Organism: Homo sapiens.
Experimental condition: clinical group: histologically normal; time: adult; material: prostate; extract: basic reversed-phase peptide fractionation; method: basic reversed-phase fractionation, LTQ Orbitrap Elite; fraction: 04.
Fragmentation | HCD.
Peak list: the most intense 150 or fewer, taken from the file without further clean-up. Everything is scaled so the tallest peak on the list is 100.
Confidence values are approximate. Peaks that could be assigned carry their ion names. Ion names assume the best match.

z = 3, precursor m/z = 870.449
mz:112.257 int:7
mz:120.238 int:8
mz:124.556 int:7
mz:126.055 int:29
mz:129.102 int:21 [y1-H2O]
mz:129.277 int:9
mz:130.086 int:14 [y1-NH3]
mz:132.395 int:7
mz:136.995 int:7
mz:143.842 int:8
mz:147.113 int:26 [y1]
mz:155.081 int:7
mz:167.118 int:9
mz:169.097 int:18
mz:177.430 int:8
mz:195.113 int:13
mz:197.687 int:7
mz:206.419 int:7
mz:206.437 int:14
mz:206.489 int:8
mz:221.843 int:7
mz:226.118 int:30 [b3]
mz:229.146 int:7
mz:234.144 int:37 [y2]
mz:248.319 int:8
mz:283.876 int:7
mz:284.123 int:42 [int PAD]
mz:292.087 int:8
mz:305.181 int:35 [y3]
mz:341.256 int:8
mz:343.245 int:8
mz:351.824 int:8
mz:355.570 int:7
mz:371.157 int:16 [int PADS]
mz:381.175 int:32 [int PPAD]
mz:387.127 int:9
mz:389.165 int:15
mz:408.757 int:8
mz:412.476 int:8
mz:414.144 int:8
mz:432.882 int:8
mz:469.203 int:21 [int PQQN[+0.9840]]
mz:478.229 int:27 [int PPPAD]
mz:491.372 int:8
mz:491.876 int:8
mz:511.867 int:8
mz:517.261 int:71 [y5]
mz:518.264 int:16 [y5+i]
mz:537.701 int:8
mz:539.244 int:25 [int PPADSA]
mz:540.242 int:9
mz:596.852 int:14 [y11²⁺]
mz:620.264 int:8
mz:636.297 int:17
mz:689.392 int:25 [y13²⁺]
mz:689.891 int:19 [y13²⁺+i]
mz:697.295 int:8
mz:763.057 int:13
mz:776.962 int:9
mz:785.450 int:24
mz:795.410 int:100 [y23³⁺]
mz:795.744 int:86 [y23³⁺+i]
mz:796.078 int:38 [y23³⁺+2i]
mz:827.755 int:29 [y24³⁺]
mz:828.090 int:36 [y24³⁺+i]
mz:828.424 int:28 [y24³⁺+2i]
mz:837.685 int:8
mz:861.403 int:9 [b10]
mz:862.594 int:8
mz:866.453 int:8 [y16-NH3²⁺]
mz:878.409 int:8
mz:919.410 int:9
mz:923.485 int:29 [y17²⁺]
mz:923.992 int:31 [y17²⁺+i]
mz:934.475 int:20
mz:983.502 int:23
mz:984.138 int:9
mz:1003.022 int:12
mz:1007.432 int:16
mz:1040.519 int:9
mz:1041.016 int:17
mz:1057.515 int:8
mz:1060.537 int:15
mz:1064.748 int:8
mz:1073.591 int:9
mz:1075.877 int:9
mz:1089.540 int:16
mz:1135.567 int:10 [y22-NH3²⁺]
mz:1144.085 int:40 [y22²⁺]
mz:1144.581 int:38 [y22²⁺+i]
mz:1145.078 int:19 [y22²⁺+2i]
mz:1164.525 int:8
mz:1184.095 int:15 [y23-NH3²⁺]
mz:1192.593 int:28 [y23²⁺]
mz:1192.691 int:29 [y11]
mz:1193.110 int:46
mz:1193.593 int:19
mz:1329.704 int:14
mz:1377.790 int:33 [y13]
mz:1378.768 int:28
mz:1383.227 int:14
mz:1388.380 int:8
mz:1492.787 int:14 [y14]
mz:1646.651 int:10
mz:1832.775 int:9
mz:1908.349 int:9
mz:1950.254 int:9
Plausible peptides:
1. GAPPPADSAPQQN[+0.9840]GQPLRPLVPDASK - good, 85%
Modified residues: deamidation on N13
Calculated mass: 2608.3245 Da
Explained intensity: 58%
Cleavages seen: 12 of 25
Protein match: PDZ and LIM domain protein 7 (PDLIM7, Q9NR12)
Position in protein: 120-145
Organism: Homo sapiens